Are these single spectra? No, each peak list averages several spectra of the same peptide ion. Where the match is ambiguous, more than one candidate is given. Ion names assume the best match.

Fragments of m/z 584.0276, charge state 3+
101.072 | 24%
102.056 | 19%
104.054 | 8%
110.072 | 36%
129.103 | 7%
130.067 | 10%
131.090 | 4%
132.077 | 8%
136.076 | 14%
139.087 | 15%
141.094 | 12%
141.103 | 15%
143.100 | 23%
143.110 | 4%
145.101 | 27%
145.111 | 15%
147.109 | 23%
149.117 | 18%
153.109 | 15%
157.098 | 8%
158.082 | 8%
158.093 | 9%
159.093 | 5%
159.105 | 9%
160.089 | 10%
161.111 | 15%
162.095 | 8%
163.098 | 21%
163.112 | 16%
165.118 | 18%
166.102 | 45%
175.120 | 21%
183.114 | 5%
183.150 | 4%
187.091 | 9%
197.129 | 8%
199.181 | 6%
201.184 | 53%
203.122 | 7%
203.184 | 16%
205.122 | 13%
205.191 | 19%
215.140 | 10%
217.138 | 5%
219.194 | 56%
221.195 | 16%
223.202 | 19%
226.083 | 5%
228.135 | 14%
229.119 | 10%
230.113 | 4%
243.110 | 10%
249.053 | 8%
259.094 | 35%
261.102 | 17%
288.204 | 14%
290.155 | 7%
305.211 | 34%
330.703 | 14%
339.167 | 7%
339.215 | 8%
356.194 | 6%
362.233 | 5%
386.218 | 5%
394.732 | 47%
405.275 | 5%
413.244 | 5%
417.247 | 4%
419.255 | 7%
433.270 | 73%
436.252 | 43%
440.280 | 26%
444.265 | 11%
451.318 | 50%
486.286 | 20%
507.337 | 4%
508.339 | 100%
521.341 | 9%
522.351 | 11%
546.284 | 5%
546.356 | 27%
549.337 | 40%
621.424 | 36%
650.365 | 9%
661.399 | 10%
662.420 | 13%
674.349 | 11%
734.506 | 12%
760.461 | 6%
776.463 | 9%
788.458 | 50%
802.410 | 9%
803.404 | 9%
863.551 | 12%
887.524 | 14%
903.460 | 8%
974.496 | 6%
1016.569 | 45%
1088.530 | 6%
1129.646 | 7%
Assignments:
101.072  immonium Q
102.056  immonium E
305.211  whole tag
356.194  int LNQ
405.275  a1
413.244  int EILG
433.270  b1
451.318  y1
508.339  y2
546.356  b2
621.424  y3
734.506  y4
760.461  a4
788.458  b4
863.551  y5
887.524  b5
1016.569  b6
1129.646  b7
What it could be:
1. [+304.2054]-QLNQVEILGK[+304.2054] [0.99]
Molecular formula: C64[13C]14H136N20[15N]2O22; Species: Escherichia coli; Residues the ladder does not order: N3-Q4

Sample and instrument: The sample derives from Escherichia coli. Spectra were acquired by HCD fragmentation.